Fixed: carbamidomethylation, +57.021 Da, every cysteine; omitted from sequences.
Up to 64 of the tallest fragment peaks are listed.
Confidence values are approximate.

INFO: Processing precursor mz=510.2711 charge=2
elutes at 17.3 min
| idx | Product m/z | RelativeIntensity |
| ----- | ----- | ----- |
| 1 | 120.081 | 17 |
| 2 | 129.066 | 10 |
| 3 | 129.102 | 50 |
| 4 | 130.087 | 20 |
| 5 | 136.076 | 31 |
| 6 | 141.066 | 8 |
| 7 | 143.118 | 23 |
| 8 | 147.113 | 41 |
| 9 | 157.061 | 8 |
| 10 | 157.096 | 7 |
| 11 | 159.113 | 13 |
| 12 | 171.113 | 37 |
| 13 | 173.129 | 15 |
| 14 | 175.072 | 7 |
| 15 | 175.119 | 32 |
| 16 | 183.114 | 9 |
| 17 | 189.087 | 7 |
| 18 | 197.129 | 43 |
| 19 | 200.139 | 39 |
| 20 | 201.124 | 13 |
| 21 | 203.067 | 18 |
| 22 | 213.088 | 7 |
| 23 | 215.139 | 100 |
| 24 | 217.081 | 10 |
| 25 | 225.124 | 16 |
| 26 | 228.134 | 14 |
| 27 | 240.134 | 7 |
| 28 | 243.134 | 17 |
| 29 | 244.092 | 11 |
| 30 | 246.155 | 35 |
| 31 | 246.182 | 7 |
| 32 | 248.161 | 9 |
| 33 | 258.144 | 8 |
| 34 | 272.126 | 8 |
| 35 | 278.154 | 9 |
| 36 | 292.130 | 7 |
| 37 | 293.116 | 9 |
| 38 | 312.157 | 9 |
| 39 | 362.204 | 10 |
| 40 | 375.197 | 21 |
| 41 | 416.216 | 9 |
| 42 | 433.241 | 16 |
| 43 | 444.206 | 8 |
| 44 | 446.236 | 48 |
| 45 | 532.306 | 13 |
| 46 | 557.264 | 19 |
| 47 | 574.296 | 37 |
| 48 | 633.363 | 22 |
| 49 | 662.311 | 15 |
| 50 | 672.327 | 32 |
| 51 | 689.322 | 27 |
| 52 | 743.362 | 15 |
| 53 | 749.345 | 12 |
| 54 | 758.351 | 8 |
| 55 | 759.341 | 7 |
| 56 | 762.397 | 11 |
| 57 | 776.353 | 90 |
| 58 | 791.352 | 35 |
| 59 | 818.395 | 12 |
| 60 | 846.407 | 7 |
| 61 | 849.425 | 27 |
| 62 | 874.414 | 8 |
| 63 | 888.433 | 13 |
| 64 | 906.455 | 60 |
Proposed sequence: IGSETVANTK
Conf.: 0.99
Calculated monoisotopic mass: 1018.5295 Da | Residues whose order the peaks leave open: none
What each peak is: 129.102 [y1-H2O], 130.087 [y1-NH3], 143.118 [a2], 147.113 [y1], 171.113 [b2], 240.134 [b3-H2O], 248.161 [y2], 258.144 [b3], 362.204 [y3], 416.216 [y4-NH3], 433.241 [y4], 532.306 [y5], 633.363 [y6], 762.397 [y7], 849.425 [y8], 888.433 [y9-H2O], 906.455 [y9]
Probable second peptide in the scan: ELSDQAEAR [z=2] - 175.119 [y1], 243.134 [b2], 246.155 [y2], 375.197 [y3], 446.236 [y4], 574.296 [y5], 689.322 [y6], 776.353 [y7]

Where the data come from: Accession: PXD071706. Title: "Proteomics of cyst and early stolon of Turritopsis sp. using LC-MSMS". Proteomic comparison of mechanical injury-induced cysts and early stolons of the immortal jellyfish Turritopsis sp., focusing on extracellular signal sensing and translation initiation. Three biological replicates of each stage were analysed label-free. The sample: organism: Turritopsis sp; material: early stolon; treatment: mechanical injury. The protein sample was treated with trypsin for digestion. Recorded with HCD fragmentation (instrument: LTQ Orbitrap).